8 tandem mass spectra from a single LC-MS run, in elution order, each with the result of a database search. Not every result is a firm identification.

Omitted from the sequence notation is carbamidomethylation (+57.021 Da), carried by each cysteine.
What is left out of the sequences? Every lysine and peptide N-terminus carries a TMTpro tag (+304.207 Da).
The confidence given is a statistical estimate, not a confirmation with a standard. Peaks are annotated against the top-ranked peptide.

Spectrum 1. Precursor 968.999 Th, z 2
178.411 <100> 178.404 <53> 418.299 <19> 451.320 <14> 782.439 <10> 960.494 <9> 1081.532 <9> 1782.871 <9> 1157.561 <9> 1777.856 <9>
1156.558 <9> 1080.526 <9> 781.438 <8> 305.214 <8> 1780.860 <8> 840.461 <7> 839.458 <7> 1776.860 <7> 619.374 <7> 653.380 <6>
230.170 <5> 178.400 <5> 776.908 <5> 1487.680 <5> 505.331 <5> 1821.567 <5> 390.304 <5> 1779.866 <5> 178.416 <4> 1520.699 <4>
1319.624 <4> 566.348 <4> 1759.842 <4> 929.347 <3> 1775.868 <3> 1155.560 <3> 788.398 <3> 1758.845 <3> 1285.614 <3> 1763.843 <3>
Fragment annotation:
305.214 → cleaved tag
390.304 → a1+
418.299 → b1+
451.320 → y1+
505.331 → b2+
566.348 → y2+
619.374 → b3+
653.380 → y3+
781.438 → y4+
782.439 → b4+
839.458 → b5+
840.461 → b5+ iso1
960.494 → parent-NH3++
1080.526 → y6-H2O+
1081.532 → y6-H2O+ iso1
1155.560 → y7+
1156.558 → b7+
1157.561 → b7+ iso1
Best hit: ISNYGW(ox)DQSDK (prob. 75%)

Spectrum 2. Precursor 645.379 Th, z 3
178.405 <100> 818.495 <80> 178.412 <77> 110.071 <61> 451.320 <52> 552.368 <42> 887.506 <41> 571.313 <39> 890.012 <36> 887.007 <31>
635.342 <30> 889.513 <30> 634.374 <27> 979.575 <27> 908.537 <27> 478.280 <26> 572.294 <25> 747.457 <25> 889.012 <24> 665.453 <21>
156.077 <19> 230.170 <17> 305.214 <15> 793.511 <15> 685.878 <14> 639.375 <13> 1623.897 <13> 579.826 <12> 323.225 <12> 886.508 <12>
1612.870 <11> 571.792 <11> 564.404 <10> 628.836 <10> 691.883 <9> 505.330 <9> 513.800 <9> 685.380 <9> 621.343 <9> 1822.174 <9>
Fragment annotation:
110.071 → Imm-H
305.214 → cleaved tag
451.320 → y1+
478.280 → b6++
505.330 → b2+
513.800 → b7++
552.368 → y2+
571.313 → b8++
634.374 → b3+
635.342 → b9++
639.375 → parent-H2O+++
665.453 → y3+
691.883 → b10++
747.457 → b4+
793.511 → y4+
818.495 → b5+
908.537 → y5+
979.575 → y6+
Best hit: SLELAHADQLTK (prob. 99%)
Calculated mass: 1933.1130 Da

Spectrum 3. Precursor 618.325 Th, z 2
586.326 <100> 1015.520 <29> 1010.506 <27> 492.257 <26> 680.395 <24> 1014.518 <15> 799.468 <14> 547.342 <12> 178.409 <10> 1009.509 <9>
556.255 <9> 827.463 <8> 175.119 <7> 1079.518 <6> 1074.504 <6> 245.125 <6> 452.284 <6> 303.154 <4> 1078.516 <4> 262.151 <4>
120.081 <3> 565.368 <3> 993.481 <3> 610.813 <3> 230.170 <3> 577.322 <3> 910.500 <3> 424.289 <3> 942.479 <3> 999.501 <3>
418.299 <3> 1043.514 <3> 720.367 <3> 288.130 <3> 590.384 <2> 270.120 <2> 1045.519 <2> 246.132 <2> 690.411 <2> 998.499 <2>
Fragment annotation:
120.081 → Imm-F
175.119 → y1+
245.125 → y2-NH3+
262.151 → y2+
270.120 → y4-NH3++
424.289 → a1+
452.284 → b1+
492.257 → y4-CH4SO+
556.255 → y4+
565.368 → b2+
586.326 → parent-CH4SO++
680.395 → b3+
720.367 → y6-CH4SO+
799.468 → a4+
827.463 → b4+
910.500 → b5-CH4SO+
1043.514 → b6-H2O+
Best hit: FIDFM(ox)SR (prob. 99%)
Calculated mass: 1234.6341 Da

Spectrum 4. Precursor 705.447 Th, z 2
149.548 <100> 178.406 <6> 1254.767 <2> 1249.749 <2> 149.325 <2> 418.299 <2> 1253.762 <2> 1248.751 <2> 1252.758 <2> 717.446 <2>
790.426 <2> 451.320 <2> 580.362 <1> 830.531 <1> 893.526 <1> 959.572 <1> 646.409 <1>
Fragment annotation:
418.299 → b1+
451.320 → y1+
580.362 → y2+
646.409 → b3+
717.446 → b4+
830.531 → b5+
893.526 → y5+
959.572 → b6+
Best hit: LVEAIEK (prob. 85%)
Calculated mass: 1408.8787 Da

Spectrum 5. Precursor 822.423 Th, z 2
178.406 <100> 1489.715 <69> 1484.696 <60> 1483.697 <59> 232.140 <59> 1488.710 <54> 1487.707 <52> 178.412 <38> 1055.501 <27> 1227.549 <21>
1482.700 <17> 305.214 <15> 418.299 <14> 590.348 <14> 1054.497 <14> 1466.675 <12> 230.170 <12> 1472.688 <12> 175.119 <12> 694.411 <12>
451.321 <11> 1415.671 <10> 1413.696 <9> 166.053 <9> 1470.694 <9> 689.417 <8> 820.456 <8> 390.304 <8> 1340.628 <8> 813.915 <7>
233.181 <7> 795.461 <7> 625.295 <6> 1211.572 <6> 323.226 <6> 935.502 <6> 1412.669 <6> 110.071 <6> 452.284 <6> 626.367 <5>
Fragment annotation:
175.119 → y1+
232.140 → y2+
305.214 → cleaved tag
390.304 → a1+
418.299 → b1+
590.348 → b3+
689.417 → b4+
813.915 → parent-NH3++
820.456 → b5+
1054.497 → y10+
Best hit: IGDVMFTGTADGR (prob. 99%)
Calculated mass: 1642.8309 Da

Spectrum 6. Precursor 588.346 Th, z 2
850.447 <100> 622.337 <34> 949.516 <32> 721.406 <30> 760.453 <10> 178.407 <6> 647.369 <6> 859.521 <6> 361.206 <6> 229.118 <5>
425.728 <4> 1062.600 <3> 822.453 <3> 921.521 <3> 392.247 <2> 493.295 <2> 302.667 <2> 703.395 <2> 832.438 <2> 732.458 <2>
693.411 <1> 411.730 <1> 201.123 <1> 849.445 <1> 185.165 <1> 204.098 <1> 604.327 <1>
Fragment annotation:
204.098 → y2+
392.247 → a1+
647.369 → b4+
732.458 → a5+
760.453 → b5+
859.521 → b6+
Best hit: DLGGIVLAN (prob. 65%)

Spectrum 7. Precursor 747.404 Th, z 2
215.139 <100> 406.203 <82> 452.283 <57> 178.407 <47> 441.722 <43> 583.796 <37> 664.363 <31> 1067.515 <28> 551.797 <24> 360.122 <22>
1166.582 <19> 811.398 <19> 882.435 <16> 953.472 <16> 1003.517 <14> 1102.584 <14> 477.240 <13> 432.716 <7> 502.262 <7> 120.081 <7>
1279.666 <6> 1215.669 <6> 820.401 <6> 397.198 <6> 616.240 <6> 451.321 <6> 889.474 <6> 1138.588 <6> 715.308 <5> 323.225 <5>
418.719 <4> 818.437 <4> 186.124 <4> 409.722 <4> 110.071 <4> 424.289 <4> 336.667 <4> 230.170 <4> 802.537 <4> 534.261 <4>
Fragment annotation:
120.081 → Imm-F
215.139 → y2+
360.122 → internal PDM(ox)
424.289 → a1+
452.283 → b1+
616.240 → internal PDM(ox)AAN
664.363 → b3+
811.398 → b4+
818.437 → b5-CH4SO+
882.435 → b5+
889.474 → b6-CH4SO+
953.472 → b6+
1003.517 → b7-CH4SO+
1067.515 → b7+
1102.584 → b8-CH4SO+
1138.588 → a8+
1166.582 → b8+
1215.669 → b9-CH4SO+
1279.666 → b9+
Best hit: FPDM(ox)AANVIPV (prob. 99%)
Calculated mass: 1492.7920 Da

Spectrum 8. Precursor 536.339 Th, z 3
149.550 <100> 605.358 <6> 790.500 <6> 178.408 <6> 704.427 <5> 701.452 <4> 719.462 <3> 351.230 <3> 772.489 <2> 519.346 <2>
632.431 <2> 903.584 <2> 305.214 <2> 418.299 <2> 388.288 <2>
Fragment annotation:
305.214 → cleaved tag
418.299 → b1+
519.346 → b2+
605.358 → y3+
632.431 → b3+
701.452 → b4-H2O+
704.427 → y4+
719.462 → b4+
772.489 → b5-H2O+
790.500 → b5+
903.584 → b6+
Best hit: LTLSALVD(-h2o)GK (prob. 85%)
Calculated mass: 1605.9951 Da

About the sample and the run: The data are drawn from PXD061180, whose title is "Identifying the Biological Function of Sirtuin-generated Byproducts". The biological material was derived from Homo sapiens. Conditions of this sample: strain: HCT116; material: cell lysate; extract: soluble fraction after 48-58 °C heat gradient; multiplexed treatments: water control, O-acetyl-ADP-ribose, ADP-ribose, nicotinamide, NAD, AMP (1 mM each). The enzyme used for digestion was trypsin. Recorded with HCD fragmentation (instrument: Orbitrap Fusion Lumos).